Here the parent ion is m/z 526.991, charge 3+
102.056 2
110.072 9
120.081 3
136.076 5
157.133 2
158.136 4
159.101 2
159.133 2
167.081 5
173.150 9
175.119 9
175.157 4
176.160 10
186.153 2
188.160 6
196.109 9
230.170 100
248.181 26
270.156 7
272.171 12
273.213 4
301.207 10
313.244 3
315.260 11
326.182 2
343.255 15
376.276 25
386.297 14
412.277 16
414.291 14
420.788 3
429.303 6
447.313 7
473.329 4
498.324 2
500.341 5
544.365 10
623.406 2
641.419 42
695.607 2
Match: [TMT6plex]-LS[Phospho]AK[TMT6plex]PPAK[TMT6plex] (0.99)
Modifications: a TMT 6/10/11-plex tag on the N-terminus, phosphorylation on S2, a TMT 6/10/11-plex tag on K4 and a TMT 6/10/11-plex tag on K8
Elemental formula: C61[13C]12H127N13[15N]3O19P
Explained intensity: 56%
Backbone bonds with an ion: 5 of 7
From protein: Non-histone chromosomal protein HMG-14 (HMGN1, P05114)
Protein positions: 24-31
Protein's organism: Homo sapiens
Observed mass: 1577.951 Da
Labelled peaks:
m/z 230.170: cleaved tag
m/z 641.419: y4
m/z 376.276: y1
m/z 412.277: b2-H3PO4
m/z 343.255: b1
m/z 315.260: a1
m/z 544.365: y3
m/z 447.313: y2
m/z 429.303: y2-H2O
m/z 420.788: b4-H3PO4++
m/z 623.406: y4-H2O

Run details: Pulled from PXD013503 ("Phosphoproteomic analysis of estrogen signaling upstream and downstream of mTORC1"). The sample was obtained from Homo sapiens. Recorded for this sample: strain: MCF-7; material: cells; mixed conditions: estrogen; estrogen plus rapamycin. Tandem mass spectra were obtained on Q Exactive.